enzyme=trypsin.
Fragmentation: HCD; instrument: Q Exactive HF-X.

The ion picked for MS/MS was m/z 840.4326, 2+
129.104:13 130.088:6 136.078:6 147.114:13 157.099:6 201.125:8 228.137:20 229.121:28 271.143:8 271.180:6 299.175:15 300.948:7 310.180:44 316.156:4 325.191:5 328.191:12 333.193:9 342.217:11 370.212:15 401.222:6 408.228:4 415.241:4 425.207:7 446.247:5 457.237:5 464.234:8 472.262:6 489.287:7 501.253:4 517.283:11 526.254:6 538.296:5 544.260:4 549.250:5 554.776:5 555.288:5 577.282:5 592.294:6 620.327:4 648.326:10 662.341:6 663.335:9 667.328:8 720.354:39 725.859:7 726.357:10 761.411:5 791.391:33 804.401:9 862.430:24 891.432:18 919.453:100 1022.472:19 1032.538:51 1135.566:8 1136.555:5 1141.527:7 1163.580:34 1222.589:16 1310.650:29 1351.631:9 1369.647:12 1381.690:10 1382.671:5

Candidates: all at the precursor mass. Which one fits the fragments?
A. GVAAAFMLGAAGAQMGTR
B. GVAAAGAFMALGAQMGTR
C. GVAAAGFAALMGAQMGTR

GVAAAFMLGAAGAQMGTR (A). For the b and y ions, the match counts are 19 for A, 11 for B and 11 for C.

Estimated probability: 99%
Identified fragments: 129.104 a2, 157.099 b2, 228.137 b3, 271.143 int. AAGA, 271.180 a4, 299.175 b4, 333.193 y3, 342.217 a5, 370.212 b5, 464.234 y4, 489.287 a6, 517.283 b6, 592.294 y5, 620.327 a7, 648.326 b7, 663.335 y6, 720.354 y7, 761.411 b8, 791.391 y8, 862.430 y9, 919.453 y10, 1032.538 y11, 1163.580 y12, 1310.650 y13, 1381.690 y14